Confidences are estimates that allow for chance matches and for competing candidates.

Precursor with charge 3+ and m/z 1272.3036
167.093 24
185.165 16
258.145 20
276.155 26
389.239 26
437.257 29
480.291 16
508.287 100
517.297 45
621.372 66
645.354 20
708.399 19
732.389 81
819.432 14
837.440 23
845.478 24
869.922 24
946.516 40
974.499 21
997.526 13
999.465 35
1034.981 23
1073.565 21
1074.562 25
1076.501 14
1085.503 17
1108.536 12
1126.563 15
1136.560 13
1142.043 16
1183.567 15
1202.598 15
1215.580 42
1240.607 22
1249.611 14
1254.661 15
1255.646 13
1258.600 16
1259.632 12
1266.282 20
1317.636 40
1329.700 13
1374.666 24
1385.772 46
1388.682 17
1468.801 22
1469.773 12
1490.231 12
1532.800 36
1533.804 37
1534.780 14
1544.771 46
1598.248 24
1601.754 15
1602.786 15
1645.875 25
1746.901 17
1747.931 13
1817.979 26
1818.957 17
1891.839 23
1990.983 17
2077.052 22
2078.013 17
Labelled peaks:
185.165,a2
258.145,y2-H2O
276.155,y2
389.239,y3
437.257,b4
480.291,a5
508.287,b5
517.297,y5
621.372,b6
645.354,y6
708.399,b7
732.389,y7
819.432,b8-H2O
837.440,b8
845.478,y8
869.922,b16²⁺
946.516,y9
974.499,b9
999.465,b19²⁺
1034.981,b20²⁺
1073.565,b10
1074.562,y10
1076.501,b21-H2O²⁺
1085.503,b21²⁺
1142.043,b22²⁺
1202.598,b11
1215.580,b23²⁺
1240.607,y24-H2O²⁺
1249.611,y24²⁺
1254.661,y12-H2O
1255.646,y12-NH3
1266.282,p-H2O³⁺
1317.636,b12
1385.772,y13
1388.682,b13
1468.801,y14-CH4SO
1532.800,y14
1533.804,y14 M+1
1544.771,b15
1645.875,y15
1746.901,y16
1817.979,y17
2077.052,y20
Assignment: VISHAISEHVEDAGVH[+57.0215]SGDATLM[+15.9949]LPTQTISQGAIEK
Reliability: 0.90
PTMs: carbamidomethylation on H16 and oxidation on M23; Molecular formula: C162H264N46O58S; Share of listed intensity explained: 79%; Protein: Carbamoyl-phosphate synthase [ammonia], mitochondrial (Cps1, P07756); Position in protein: 1187-1222; Organism: Rattus norvegicus

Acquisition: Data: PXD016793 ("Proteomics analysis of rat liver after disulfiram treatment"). The sample material stems from Rattus norvegicus. Recorded for this sample: strain: Sprague-Dawley; material: liver; treatment: disulfiram; dose: 100 mg/kg body weight; medium: standard diet; time: 12 weeks. Cleavage enzyme: trypsin. Acquisition: HCD on Q Exactive.